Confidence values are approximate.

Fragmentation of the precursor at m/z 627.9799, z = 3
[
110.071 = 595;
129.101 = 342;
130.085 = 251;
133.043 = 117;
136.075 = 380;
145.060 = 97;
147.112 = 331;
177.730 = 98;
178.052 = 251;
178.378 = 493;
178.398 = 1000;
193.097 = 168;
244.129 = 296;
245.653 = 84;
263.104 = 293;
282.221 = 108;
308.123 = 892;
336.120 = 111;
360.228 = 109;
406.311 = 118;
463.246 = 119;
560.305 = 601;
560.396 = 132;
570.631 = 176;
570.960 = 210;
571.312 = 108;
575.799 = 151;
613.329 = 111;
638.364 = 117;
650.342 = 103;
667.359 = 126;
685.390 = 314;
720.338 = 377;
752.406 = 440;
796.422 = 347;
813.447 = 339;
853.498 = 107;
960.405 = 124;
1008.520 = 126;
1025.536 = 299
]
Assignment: (+57.02)-DVRPINVSSHC(+57.02)PSAGTK
Est. probability: 20%
Next best: D(+57.02)VRPINVSSHC(+57.02)PSAGTK [5%]
These differ only in where the modification sits.
Peak annotations under the best match: 110.07 is imm H; 129.10 is y1-H2O; 130.09 is y1-NH3; 133.04 is imm C(cam); 145.06 is a1; 147.11 is y1; 244.13 is a2; 463.25 is y5; 560.31 is y6; 570.63 is y16³⁺; 638.36 is b5; 720.34 is y7; 752.41 is b6; 1008.52 is b9-NH3; 1025.54 is b9

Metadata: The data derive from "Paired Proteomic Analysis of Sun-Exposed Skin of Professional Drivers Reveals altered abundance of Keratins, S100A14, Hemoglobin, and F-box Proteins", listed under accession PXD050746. Organism: Homo sapiens. The sample: material: facial skin (microdermabrasion sample). Peptides were generated by digestion with trypsin. The spectra come from Orbitrap Fusion Lumos, and fragmentation was by HCD.